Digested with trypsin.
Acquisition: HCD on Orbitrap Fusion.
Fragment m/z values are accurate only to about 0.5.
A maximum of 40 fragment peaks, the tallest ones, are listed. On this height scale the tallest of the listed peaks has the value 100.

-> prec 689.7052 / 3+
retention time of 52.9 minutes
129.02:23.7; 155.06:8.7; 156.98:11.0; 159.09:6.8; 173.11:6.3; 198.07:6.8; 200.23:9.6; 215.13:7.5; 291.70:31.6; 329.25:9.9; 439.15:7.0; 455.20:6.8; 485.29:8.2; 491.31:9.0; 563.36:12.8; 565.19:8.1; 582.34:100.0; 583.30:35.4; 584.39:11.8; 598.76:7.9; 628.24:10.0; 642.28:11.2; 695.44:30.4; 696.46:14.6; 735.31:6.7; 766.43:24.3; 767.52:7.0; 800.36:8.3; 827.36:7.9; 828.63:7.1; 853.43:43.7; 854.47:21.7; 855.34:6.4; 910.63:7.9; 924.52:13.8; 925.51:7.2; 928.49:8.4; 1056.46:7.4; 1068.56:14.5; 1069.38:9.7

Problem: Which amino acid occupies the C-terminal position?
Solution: It is arginine (R).

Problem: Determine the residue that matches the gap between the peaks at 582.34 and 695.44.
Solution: They sit 113.10 apart, and that matches leucine or isoleucine (L/I) (residue mass 113.08).

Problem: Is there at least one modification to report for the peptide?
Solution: No, there is none to report.

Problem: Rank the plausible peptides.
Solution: KAPGTQMLTAGSASALPGVGPR
Confidence in the match: 0.99

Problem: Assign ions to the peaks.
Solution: y3 329.25, y5 485.29, y6 582.34, y6²⁺ 291.70, y7 695.44, y8 766.43, y9 853.43, y10 924.52, y12 1068.56, b2 200.23, b5 455.20, b8 827.36, b9 928.49, b11 1056.46, b9-H2O 910.63, b10-H2O²⁺ 491.31, b12-H2O²⁺ 563.36, b13-H2O²⁺ 598.76, b14-H2O²⁺ 642.28, y7+i 696.46, y8+i 767.52, y9+i 854.47, y12+i 1069.38

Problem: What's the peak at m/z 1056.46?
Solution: m/z 1056.46 is b11: the first 11 residues (KAPGTQMLTAG), charge 1+.

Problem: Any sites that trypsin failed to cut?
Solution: Missed after K1; count 1.